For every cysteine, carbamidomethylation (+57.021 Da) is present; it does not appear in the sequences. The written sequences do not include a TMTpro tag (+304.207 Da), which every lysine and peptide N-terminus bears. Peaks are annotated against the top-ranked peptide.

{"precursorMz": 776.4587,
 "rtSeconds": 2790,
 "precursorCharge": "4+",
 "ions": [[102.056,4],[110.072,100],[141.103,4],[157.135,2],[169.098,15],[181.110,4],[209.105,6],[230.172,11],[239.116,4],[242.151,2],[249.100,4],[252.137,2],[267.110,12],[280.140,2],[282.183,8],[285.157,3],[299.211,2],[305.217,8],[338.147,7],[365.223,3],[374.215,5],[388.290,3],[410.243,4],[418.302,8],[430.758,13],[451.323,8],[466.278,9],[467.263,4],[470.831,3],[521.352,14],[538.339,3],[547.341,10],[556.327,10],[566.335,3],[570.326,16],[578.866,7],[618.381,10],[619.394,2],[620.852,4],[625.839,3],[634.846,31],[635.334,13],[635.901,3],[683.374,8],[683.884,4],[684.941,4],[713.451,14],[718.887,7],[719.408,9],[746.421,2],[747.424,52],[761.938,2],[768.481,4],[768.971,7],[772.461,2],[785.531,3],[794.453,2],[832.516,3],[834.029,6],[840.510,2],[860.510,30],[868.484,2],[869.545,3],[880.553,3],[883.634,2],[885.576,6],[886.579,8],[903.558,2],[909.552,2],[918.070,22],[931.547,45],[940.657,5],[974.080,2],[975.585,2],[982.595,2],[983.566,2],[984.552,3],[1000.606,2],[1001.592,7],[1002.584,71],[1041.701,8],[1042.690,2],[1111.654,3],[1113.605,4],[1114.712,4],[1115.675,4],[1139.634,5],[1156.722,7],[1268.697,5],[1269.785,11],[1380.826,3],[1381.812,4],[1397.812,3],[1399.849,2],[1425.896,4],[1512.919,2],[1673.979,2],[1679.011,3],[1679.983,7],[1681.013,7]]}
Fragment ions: y1 at 451.323; y2 at 883.634; y3 at 940.657; y3(2+) at 470.831; y4 at 1041.701; y4(2+) at 521.352; y5 at 1156.722; y5(2+) at 578.866; y7(2+) at 684.941; y8 at 1425.896; y8(2+) at 713.451; y10(2+) at 834.029; y11(2+) at 869.545; y12(2+) at 918.070; y13(2+) at 982.595; b1 at 418.302; b2 at 547.341; b3 at 618.381; b4 at 747.424; b5 at 860.510; b6 at 931.547; b7 at 1002.584; b8 at 1139.634; b8(2+) at 570.326; b9 at 1268.697; b9(2+) at 634.846; b10(2+) at 683.374; b11(2+) at 718.887; y9-H2O(2+) at 768.481; y9-NH3(2+) at 768.971; y12-NH3(2+) at 909.552; y13-NH3(2+) at 974.080; b9-H2O(2+) at 625.839; a5 at 832.516; a6 at 903.558; a8 at 1111.654; internal-PA-CO at 141.103; internal-PA at 169.098; internal-AH-CO at 181.110; internal-AH at 209.105; internal-HE-CO at 239.116; internal-IQ at 242.151; internal-HE-H2O at 249.100; internal-HE at 267.110; internal-AAH at 280.140; internal-PAI at 282.183; internal-QGV at 285.157; internal-AHE at 338.147; internal-PAIQ at 410.243; internal-PAIQG at 467.263; internal-PAIQGV at 566.335; E immonium at 102.056; H immonium at 110.072; tag ion at 305.217
Ranked matches:
1. LEAELAAHEPAIQGVLDTGKK, probability 0.99
Chemical formula: C120[13C]21H235N29[15N]6O41
Calculated monoisotopic mass: 3101.7906 Da
Error: +4.8 ppm
Explained intensity: 75%
Protein: Spectrin alpha chain, non-erythrocytic 1 (Sptan1, P16546)

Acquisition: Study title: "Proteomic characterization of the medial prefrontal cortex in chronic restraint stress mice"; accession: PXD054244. Species: Mus musculus. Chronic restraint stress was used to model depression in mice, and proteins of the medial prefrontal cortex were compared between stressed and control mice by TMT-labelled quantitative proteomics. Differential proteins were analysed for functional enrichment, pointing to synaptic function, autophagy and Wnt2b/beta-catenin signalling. The sample: material: medial prefrontal cortex. The proteins underwent trypsin digestion. Instrument of acquisition: Orbitrap Fusion Lumos.